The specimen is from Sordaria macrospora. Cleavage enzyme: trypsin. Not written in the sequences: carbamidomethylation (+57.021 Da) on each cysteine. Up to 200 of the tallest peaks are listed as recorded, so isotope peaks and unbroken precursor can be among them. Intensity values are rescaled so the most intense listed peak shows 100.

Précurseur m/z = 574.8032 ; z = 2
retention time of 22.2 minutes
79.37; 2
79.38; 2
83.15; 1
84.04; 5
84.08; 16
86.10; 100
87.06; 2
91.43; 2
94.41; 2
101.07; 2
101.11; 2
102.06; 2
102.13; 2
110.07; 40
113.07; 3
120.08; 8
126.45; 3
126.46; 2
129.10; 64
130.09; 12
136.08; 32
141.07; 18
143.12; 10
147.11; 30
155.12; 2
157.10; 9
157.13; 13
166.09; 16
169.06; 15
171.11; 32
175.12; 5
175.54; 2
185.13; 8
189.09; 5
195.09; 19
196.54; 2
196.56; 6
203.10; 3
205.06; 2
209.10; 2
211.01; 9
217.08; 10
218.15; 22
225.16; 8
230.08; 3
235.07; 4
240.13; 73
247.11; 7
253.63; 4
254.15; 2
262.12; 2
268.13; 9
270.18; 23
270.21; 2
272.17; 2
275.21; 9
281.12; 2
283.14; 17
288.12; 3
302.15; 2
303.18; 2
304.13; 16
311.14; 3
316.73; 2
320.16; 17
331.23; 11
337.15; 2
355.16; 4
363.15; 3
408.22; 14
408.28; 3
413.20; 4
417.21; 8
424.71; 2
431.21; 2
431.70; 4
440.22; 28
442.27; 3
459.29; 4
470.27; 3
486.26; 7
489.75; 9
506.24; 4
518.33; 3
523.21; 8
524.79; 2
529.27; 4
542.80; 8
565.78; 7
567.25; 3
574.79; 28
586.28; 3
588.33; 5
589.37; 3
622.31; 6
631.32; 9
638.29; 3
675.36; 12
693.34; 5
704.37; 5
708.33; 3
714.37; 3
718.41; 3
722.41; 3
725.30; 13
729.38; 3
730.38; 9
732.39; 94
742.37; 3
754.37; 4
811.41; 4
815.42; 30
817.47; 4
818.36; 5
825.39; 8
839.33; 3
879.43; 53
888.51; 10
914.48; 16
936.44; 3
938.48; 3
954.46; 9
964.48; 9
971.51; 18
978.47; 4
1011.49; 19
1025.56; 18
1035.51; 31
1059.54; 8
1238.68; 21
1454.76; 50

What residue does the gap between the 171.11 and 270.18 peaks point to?
Taking the difference yields 99.07, in agreement with valine (V), residue mass 99.07.

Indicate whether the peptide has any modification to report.
Affirmative: oxidation on M4.

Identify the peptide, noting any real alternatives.
IGVM[+15.9949]GSEQLAK (prob. 0.99)

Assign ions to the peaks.
84.04 = imm. E-H2O | 84.08 = imm. K-NH3 | 86.10 = imm. L/I | 101.07 = imm. Q | 101.11 = imm. K | 102.06 = imm. E | 129.10 = y1-H2O | 130.09 = y1-NH3 | 143.12 = a2 | 147.11 = y1 | 171.11 = b2 | 218.15 = y2 | 270.18 = b3 | 304.13 = int(GVM[+15.9949]) | 331.23 = y3 | 417.21 = b4 | 431.21 = y8-H2O(2+) | 431.70 = y8-NH3(2+) | 440.22 = y8(2+) | 459.29 = y4 | 489.75 = y9(2+) | 542.80 = precursor-CH4SO(2+) | 588.33 = y5 | 675.36 = y6 | 714.37 = y7-H2O | 732.39 = y7 | 754.37 = b8-CH4SO | 815.42 = y8-CH4SO | 879.43 = y8 | 971.51 = y10-CH4SO | 1035.51 = y10
Further peaks fit a co-eluting peptide: HGSYSFPTPR/2 at m/z 574.78, with 175.12 = y1 | 195.09 = b2 | 470.27 = y4 | 704.37 = y6 | 954.46 = y8 | 1011.49 = y9